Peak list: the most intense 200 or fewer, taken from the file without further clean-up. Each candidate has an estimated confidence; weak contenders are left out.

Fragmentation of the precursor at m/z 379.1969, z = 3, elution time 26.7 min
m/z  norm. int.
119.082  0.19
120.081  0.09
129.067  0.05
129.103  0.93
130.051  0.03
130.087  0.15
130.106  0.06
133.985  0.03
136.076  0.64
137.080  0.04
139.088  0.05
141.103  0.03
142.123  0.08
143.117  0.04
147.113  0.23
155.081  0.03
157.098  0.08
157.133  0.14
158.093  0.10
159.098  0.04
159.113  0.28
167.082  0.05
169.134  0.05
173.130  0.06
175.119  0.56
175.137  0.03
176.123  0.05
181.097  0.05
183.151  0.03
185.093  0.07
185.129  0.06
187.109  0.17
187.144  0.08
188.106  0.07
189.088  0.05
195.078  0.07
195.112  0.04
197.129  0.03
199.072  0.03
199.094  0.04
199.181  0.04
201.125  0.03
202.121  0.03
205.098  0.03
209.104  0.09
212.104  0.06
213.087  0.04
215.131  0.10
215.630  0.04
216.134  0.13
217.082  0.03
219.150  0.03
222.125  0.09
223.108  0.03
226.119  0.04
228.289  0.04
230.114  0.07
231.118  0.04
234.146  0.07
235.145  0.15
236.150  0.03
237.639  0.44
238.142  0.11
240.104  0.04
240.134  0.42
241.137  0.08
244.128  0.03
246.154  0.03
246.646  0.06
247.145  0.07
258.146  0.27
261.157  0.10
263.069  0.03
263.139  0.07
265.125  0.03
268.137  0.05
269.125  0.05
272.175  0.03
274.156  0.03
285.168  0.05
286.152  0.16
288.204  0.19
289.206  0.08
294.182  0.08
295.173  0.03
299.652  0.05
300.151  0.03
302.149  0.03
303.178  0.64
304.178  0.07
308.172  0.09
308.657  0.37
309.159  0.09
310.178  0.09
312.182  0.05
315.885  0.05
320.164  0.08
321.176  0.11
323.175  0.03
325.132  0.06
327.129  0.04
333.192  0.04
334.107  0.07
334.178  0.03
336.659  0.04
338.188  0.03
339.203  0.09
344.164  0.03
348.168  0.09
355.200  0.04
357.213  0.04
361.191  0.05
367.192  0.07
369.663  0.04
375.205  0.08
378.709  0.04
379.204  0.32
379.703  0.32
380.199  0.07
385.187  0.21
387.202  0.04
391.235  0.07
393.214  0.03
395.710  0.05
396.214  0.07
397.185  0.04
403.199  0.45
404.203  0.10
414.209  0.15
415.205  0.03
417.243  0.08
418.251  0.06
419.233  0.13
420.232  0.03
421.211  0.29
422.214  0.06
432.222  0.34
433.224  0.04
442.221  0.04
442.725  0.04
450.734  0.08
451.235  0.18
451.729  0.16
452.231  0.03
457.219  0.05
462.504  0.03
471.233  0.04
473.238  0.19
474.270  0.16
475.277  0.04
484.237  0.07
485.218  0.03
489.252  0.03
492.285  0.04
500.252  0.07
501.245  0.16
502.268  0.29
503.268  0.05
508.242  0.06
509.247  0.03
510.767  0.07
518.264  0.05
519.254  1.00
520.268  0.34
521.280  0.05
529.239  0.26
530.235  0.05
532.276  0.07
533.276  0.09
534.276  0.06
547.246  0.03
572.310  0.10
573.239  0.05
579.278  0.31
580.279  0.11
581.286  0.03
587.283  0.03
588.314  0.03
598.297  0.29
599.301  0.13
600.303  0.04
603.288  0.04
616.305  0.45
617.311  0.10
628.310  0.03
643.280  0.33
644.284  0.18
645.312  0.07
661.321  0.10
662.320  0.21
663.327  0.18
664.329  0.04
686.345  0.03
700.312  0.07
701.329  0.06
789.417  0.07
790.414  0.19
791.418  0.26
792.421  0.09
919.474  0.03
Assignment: EKYVPSEQR [0.99]
PTMs: none | Precursor mass error: +1.7 ppm | Explained intensity: 38% | Backbone bonds with an ion: 7 of 8 | Precursor neutral mass: 1134.569 Da
What each peak is: 175.119 y1, 303.178 y2, 432.222 y3, 519.254 y4, 616.305 y5, 308.657 y5^2, 258.146 b2, 421.211 b3, 158.093 y1-17, 285.168 y2-18, 286.152 y2-17, 414.209 y3-18, 501.245 y4-18, 598.297 y5-18, 299.652 y5-18^2, 240.134 b2-18, 403.199 b3-18, 502.268 b4-18, 393.214 a3, 157.098 internal-PS-28, 167.082 internal-PS-18, 169.134 internal-VP-28, 185.093 internal-PS, 189.088 internal-SE-28, 197.129 internal-VP, 199.072 internal-SE-18, 217.082 internal-SE, 235.145 internal-YV-28, 263.139 internal-YV, 391.235 internal-KYV, 136.076 imm. Y, 137.080 imm. Y isotope, 176.123 y1 isotope, 236.150 internal-YV-28 isotope, 241.137 b2-18 isotope, 300.151 y5-18^2 isotope, 304.178 y2 isotope, 309.159 y5^2 isotope, 404.203 b3-18 isotope, 422.214 b3 isotope, 433.224 y3 isotope, 503.268 b4-18 isotope, 599.301 y5-18 isotope, 600.303 y5-18 2nd isotope, 617.311 y5 isotope

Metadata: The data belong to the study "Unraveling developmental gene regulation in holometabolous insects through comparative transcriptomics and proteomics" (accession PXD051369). The sample analysed here came from Bombyx mori. Digestion: trypsin. Acquisition details: instrument Orbitrap Exploris 480, fragmentation HCD.